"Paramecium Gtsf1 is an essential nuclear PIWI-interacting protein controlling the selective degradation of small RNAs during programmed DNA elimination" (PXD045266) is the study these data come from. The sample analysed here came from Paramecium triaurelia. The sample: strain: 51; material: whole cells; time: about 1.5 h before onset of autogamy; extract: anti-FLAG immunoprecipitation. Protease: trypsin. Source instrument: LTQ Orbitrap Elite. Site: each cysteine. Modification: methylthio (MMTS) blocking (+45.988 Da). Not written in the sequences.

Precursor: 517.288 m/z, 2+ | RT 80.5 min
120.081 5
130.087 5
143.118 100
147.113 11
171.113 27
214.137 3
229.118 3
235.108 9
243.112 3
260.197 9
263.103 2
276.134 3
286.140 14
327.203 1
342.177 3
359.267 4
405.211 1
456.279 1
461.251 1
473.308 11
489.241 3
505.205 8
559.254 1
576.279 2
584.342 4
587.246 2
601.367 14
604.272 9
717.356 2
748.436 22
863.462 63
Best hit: GLDFQNVLK (99%)
PTMs: none | Formula: C47H76N12O14 | Calculated monoisotopic mass: 1032.5604 Da | Bonds covered: 7 of 8
Peak assignments:
120.081 5 imm. F
130.087 5 y1-NH3
143.118 100 a2
147.113 11 y1
171.113 27 b2
214.137 3 ?
229.118 3 int. LD
235.108 9 int. DF-CO
243.112 3 ?
260.197 9 y2
263.103 2 int. DF
276.134 3 int. FQ
286.140 14 b3
327.203 1 int. NVL
342.177 3 int. QNV
359.267 4 y3
405.211 1 ?
456.279 1 y4-NH3
461.251 1 ?
473.308 11 y4
489.241 3 ?
505.205 8 int. DFQN
559.254 1 ?
576.279 2 ?
584.342 4 y5-NH3
587.246 2 ?
601.367 14 y5
604.272 9 ?
717.356 2 ?
748.436 22 y6
863.462 63 y7